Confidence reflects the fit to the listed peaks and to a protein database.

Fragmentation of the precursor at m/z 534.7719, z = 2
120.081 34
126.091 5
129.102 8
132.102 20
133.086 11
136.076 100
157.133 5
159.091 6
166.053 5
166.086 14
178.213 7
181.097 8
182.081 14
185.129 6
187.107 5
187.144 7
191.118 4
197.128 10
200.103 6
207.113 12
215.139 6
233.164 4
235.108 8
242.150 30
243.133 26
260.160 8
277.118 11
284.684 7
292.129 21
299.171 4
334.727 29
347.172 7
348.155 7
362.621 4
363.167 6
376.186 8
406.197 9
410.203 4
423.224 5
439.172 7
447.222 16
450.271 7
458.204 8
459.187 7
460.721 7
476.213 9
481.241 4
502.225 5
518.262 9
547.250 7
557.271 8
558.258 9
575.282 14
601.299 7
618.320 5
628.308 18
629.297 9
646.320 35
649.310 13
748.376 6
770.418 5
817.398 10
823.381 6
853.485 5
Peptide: QAFEVAYQL
Probability correct: 99%
Modified residues: none
Theoretical neutral mass: 1067.5288 Da
Precursor error: +0.5 ppm
Cleavages seen: 7 of 8
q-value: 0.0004
Precursor neutral mass: 1067.529 Da
Residues whose order the peaks leave open: Q1-A2
Marked peaks:
m/z 120.08: imm(F)
m/z 132.10: y1
m/z 136.08: imm(Y)
m/z 200.10: b2
m/z 207.11: internal-AY-CO
m/z 235.11: internal-AY
m/z 242.15: y2-H2O
m/z 243.13: y2-NH3
m/z 260.16: y2
m/z 277.12: internal-FE
m/z 292.13: internal-YQ
m/z 347.17: b3
m/z 348.16: internal-AFE
m/z 363.17: internal-AYQ
m/z 376.19: internal-FEV
m/z 406.20: y3-NH3
m/z 423.22: y3
m/z 447.22: internal-AFEV
m/z 458.20: b4-H2O
m/z 459.19: b4-NH3
m/z 476.21: b4
m/z 557.27: b5-H2O
m/z 558.26: b5-NH3
m/z 575.28: b5
m/z 618.32: a6
m/z 628.31: b6-H2O
m/z 629.30: b6-NH3
m/z 646.32: b6

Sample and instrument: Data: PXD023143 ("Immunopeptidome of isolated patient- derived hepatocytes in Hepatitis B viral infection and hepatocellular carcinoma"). The material is from Homo sapiens. Recorded for this sample: extract: HLA-I bound peptides (immunoprecipitation). No protease was used to prepare these peptides. Fragmentation was carried out by HCD, with Orbitrap Fusion Lumos as the instrument.